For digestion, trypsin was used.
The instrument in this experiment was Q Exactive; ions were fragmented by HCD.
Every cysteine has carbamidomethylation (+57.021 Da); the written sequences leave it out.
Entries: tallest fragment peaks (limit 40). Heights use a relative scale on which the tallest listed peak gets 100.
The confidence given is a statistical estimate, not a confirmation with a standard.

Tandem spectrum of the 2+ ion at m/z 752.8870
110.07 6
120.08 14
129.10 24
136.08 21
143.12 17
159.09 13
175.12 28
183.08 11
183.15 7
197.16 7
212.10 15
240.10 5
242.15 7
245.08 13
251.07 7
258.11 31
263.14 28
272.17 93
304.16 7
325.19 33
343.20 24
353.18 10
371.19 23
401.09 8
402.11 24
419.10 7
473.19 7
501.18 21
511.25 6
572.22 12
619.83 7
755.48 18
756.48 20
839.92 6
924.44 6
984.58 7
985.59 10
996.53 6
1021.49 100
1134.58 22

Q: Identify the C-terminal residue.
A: Arginine, written R.

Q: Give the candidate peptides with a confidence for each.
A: EAGIIPSQIYEER, probability 0.99

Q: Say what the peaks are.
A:
175.12 → y1
304.16 → y2
924.44 → y7
1021.49 → y8
511.25 → y8²⁺
1134.58 → y9
258.11 → b3
371.19 → b4
183.08 → b2-H2O
240.10 → b3-H2O
353.18 → b4-H2O
343.20 → a4
242.15 → internal AGI
136.08 → Y immonium

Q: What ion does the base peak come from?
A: The signal at m/z 1021.49 is annotated y8: the last 8 residues (PSQIYEER), charge 1+.

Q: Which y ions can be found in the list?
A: y1, y2, y7, y8 and y9.

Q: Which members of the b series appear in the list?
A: b3 and b4.

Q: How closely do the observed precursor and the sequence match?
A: Compared with the calculated m/z (752.8857), the error amounts to +1.7 ppm.